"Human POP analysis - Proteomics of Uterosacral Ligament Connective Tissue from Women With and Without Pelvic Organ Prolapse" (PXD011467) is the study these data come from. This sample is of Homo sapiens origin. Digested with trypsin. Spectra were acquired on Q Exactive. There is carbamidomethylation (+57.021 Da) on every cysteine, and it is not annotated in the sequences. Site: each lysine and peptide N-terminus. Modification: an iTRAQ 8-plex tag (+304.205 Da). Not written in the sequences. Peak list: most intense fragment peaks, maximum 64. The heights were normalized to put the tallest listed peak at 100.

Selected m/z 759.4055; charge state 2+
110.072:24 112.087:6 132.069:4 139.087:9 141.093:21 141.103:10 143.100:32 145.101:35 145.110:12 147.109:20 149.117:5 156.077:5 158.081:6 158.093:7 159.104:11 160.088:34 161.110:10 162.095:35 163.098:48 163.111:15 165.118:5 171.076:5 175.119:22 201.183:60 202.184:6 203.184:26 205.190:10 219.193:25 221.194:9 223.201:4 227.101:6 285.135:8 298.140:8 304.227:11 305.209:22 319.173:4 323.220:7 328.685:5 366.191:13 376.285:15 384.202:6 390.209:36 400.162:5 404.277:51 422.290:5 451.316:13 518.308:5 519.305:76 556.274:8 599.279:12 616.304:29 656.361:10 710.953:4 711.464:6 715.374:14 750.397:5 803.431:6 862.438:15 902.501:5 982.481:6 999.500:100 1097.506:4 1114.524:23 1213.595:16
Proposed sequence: VN[+0.9840]HFVPEAGSR
Confidence: firm
Modifications: deamidation on N2; Theoretical neutral mass: 1516.7941 Da; Error: +1.5 ppm; Share of listed intensity explained: 49%; Backbone bonds with an ion: 8 of 10; Protein's organism: Homo sapiens; Measured neutral mass: 1516.796 Da; Residues whose order the peaks leave open: P6-E7, G9-S10
Annotated peaks:
- y1, 175.119
- y3, 319.173
- y4, 390.209
- y6, 616.304
- y7, 715.374
- y8, 862.438
- y9, 999.500
- y10, 1114.524
- b1, 404.277
- b2, 519.305
- b3, 656.361
- b4, 803.431
- b5, 902.501
- y1-NH3, 158.093
- y6-NH3, 599.279
- y9-NH3, 982.481
- y10-NH3, 1097.506
- a1, 376.285
- precursor-H2O^2, 750.397
- internal-PE, 227.101
- internal-HF, 285.135
- internal-PEA, 298.140
- internal-HFV, 384.202
- internal-N[+0.9840]HF, 400.162
- imm. H, 110.072
- imm. R-NH3, 112.087
- whole tag, 305.209